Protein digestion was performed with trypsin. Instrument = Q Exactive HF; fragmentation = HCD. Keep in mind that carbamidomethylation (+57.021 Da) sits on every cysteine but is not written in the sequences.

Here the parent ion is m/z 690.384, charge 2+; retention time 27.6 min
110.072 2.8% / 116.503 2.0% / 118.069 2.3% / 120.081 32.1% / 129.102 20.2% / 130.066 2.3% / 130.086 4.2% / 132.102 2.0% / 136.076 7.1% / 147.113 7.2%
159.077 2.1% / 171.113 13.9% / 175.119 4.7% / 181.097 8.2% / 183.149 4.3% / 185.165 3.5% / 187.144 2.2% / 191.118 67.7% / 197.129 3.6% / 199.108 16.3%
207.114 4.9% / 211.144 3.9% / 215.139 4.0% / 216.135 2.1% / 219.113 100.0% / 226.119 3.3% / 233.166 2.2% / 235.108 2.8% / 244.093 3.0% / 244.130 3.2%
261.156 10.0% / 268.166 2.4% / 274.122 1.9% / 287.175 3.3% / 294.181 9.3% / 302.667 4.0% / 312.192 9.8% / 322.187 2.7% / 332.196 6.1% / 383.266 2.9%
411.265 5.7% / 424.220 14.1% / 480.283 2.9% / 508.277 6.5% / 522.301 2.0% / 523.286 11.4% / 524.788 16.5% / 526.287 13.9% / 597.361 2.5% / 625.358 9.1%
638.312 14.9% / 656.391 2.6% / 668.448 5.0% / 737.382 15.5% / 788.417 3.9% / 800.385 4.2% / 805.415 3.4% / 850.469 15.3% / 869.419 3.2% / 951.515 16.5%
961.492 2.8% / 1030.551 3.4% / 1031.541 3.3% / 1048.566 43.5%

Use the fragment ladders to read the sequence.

Precursor record: m/z 690.384 | charge 2+ | neutral mass 1378.753 Da.

The y ions, taken from the C-terminus, build up from water plus a proton (19.018):
y1 147.113: +128.095 = K
y2 261.156: +114.043 = N
y3 424.220: +163.064 = Y
y4 523.286: +99.066 = V
y5 638.312: +115.026 = D
y6 737.382: +99.070 = V
y7 850.469: +113.087 = L/I
y8 951.515: +101.046 = T
y9 1048.566: +97.051 = P
Mass difference, last y ion to MH+: 331.19 = a stretch that the mass alone does not identify

b series (read from the N-terminus; start 1.007, a proton):
b2 219.113: +218.106 = a mass that would fit A + F
b3 332.196: +113.083 = L/I

Partial sequence: {218.106}LPTLVDVYNK. L = Leu or Ile.

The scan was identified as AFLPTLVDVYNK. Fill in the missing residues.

218.106: AF, 218.106 by calculation
Total: 1378.750 Da calculated, 1378.753 Da from the precursor.

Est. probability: 0.99
Identified fragments: immonium F 120.081; y1-H2O+ 129.102; y1-NH3+ 130.086; immonium Y 136.076; y1+ 147.113; internal PT-CO 171.113; internal PT-H2O 181.097; internal LP-CO 183.149; internal TL-CO 187.144; a2+ 191.118; internal TL-H2O 197.129; internal PT 199.108; internal LP 211.144; internal TL 215.139; b2+ 219.113; y2-NH3+ 244.130; y2+ 261.156; internal LPT-H2O 294.181; internal LPT 312.192; b3+ 332.196; y3+ 424.220; y4+ 523.286; y9++ 524.788; internal PTLVD 526.287; internal PTLVDV 625.358; y5+ 638.312; y6+ 737.382; y7+ 850.469; y8+ 951.515; y9-H2O+ 1030.551; y9-NH3+ 1031.541; y9+ 1048.566